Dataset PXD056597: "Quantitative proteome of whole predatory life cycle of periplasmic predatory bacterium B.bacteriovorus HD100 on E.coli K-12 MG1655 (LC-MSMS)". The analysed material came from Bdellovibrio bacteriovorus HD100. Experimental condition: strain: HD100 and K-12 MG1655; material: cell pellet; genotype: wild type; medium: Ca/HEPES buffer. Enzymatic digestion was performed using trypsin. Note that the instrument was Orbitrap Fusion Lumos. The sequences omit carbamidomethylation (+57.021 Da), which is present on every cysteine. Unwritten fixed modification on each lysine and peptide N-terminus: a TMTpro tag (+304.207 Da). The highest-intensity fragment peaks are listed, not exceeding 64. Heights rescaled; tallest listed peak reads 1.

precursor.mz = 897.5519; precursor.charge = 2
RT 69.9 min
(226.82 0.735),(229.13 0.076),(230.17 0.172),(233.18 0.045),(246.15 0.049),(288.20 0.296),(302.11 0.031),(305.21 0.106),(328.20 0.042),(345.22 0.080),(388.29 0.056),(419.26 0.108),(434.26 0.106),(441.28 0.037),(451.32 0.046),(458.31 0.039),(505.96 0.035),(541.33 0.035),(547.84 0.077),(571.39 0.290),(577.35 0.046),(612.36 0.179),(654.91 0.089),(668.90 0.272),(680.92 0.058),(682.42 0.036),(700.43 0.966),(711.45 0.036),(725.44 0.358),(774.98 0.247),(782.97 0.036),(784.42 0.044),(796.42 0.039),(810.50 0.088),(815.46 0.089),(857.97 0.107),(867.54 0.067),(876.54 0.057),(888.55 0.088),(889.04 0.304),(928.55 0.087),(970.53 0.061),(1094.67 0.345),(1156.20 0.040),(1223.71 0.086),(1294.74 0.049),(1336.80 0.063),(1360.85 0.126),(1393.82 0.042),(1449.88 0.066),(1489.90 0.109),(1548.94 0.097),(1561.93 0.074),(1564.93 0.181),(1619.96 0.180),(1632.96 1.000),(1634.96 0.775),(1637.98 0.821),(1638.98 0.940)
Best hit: EKLDELIVAR, confident, 99%
PTMs: only the fixed ones | Intensity explained: 41% | Bond coverage: 9 of 9 | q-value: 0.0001 | Source protein: CTP synthase (pyrG, Q6MPP0) | Species: Bdellovibrio bacteriovorus | Measured neutral mass: 1793.089 Da | Residues whose order the peaks leave open: none
Annotated peaks: y2-NH3 = 229.13 | y2 = 246.15 | intact tag = 305.21 | y3-NH3 = 328.20 | y3 = 345.22 | b1 = 434.26 | y4-NH3 = 441.28 | y4 = 458.31 | y5 = 571.39 | b5++ = 612.36 | b6++ = 668.90 | y9++ = 680.92 | y6-H2O = 682.42 | y6 = 700.43 | b7++ = 725.44 | b8++ = 774.98 | b9++ = 810.50 | y7 = 815.46 | parent-H2O++ = 888.55 | parent-NH3++ = 889.04 | y8 = 928.55 | b4 = 1094.67 | b5 = 1223.71 | b6 = 1336.80 | y9 = 1360.85 | b7 = 1449.88 | b8 = 1548.94